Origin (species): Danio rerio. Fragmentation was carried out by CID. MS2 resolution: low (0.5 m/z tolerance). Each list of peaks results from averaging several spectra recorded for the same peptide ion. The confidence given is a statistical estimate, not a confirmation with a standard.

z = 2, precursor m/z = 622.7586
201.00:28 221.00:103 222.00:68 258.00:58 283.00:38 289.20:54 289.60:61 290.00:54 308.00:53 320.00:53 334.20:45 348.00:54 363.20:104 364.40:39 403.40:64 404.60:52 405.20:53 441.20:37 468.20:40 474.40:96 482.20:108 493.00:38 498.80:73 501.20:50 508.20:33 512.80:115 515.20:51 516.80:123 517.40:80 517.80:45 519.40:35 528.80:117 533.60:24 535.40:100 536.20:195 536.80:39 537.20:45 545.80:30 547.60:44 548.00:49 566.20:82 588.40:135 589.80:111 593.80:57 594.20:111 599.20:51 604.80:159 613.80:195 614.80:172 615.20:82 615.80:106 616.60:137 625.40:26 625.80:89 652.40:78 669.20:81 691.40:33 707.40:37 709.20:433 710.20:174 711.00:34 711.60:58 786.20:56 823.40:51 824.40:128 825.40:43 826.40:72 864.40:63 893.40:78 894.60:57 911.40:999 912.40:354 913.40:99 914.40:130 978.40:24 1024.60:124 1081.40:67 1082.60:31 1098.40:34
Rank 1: YGISDGC[+57.0215]ESEK (high, 99%)
PTMs: carbamidomethylation on C7
Formula: C50H77N13O22S
Calculated monoisotopic mass: 1243.5027 Da
Share of listed intensity explained: 45%
Order not fixed by the main ion series: Y1-G2, C7-E8, S9-E10
Ions assigned: {"363.20": "y3", "652.40": "y5", "709.20": "y6", "824.40": "y7", "911.40": "y8", "1024.60": "y9", "512.80": "y9(2+)", "221.00": "b2", "334.20": "b3", "536.20": "b5", "1098.40": "b10", "691.40": "y6-18", "893.40": "y8-18", "864.40": "b8-18", "613.80": "prec-18(2+)", "710.20": "y6 iso1", "825.40": "y7 iso1", "894.60": "y8-18 iso1", "912.40": "y8 iso1"}